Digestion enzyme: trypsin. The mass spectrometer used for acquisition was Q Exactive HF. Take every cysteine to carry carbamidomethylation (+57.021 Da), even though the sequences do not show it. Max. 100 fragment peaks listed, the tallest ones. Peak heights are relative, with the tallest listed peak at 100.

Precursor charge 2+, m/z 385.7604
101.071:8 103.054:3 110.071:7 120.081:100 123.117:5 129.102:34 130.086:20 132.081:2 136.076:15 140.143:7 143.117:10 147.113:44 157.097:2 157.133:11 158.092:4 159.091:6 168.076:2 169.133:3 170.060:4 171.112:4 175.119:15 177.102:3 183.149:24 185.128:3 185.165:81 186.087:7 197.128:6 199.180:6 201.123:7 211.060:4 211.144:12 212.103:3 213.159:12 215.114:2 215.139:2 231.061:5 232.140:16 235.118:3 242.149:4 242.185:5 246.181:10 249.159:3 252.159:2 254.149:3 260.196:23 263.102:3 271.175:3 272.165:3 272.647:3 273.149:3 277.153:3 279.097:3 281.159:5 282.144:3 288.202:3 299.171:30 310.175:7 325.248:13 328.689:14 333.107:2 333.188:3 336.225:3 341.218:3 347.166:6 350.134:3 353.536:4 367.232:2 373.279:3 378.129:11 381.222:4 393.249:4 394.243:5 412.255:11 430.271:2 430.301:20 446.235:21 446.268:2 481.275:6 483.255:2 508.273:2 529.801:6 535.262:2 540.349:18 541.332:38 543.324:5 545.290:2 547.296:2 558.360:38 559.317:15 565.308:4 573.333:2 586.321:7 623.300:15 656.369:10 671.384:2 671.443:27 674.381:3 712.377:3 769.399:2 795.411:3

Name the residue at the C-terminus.
Lysine, written K.

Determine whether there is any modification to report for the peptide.
No.

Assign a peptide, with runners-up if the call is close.
#1 VIQGIIK (99%)

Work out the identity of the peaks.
{"imm Q": 101.071, "y1-H2O": 129.102, "y1-NH3": 130.086, "y1": 147.113, "a2": 185.165, "b2": 213.159, "y2-H2O": 242.185, "y2": 260.196, "int. IQG": 299.171, "y6 2+": 336.225, "b3": 341.218, "y3": 373.279, "int. IQGI": 412.255, "y4": 430.301, "y5-NH3": 541.332, "y5": 558.360, "y6": 671.443}